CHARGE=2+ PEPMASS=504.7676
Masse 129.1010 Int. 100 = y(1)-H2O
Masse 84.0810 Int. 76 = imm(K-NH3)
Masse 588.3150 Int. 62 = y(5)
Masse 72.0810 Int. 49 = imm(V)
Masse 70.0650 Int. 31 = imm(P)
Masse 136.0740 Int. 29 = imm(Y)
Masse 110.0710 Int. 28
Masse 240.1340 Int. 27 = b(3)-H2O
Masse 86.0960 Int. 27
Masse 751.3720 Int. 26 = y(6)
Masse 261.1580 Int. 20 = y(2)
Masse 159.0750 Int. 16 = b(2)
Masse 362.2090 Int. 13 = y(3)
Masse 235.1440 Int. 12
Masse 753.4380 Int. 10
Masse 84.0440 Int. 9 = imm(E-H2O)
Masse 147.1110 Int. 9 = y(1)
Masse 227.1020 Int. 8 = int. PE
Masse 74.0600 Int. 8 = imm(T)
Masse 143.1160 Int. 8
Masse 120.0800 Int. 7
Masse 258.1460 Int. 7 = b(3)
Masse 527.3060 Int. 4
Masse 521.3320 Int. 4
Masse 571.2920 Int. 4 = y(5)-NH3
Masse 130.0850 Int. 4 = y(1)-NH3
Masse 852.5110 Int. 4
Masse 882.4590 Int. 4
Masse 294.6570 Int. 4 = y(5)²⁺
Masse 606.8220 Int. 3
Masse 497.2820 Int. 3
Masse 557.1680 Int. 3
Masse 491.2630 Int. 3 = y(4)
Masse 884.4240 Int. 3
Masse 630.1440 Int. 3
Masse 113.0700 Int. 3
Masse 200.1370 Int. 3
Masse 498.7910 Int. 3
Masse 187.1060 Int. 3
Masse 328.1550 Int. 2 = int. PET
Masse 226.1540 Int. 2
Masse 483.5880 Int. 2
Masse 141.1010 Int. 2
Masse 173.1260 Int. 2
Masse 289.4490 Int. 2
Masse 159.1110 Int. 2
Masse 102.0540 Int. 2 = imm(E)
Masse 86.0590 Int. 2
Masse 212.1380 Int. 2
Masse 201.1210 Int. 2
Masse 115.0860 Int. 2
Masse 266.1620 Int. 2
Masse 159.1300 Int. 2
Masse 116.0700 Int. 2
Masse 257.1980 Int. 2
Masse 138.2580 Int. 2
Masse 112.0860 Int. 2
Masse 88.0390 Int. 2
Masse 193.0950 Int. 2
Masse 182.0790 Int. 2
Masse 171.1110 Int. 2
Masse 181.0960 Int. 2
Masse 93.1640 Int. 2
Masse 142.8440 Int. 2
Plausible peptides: {"GTVYPETNK": "very high, 99%"}
Molecular formula: C44H69N11O16
Bond coverage: 7 of 8
Protein match: NEDD4-binding protein 1 (N4BP1, O75113)
Taxon: Homo sapiens
Neutral mass: 1007.521 Da
Residues whose order the peaks leave open: G1-T2

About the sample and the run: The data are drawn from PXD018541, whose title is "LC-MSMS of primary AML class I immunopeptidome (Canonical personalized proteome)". Species of origin: Homo sapiens. These peptides were analyzed without prior protease digestion. Run on Q Exactive HF.